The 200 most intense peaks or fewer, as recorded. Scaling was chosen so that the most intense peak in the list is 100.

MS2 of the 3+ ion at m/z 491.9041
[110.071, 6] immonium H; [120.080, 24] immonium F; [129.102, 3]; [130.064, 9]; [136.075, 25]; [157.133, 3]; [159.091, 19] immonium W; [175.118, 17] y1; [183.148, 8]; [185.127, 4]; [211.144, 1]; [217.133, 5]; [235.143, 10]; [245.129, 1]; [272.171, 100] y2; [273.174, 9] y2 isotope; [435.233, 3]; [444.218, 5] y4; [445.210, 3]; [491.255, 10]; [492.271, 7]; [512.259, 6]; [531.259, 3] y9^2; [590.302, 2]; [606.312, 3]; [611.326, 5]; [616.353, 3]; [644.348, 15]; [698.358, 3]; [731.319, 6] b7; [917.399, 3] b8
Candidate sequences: {"FAGHGFNWLGDPR": 0.99}
Elemental formula: C69H92N20O17; Monoisotopic mass: 1472.6949 Da; Precursor mass error: -3.0 ppm; Backbone bonds with an ion: 6 of 12; Protein match: 2-dehydropantoate 2-reductase (panE, Q88N64); Position in protein: 141-153; Taxon: Pseudomonas putida; Measured neutral mass: 1472.690 Da

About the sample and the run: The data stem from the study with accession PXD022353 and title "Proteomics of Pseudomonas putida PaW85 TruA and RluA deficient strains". The sample was taken from Pseudomonas putida KT2440. Experimental condition: strain: PaW85 (KT2440 isogenic); material: whole cells; genotype: rluA deletion; medium: M9 glucose + casamino acids; time: mid-log phase. Cleaved with trypsin. Instrument used: LTQ Orbitrap XL.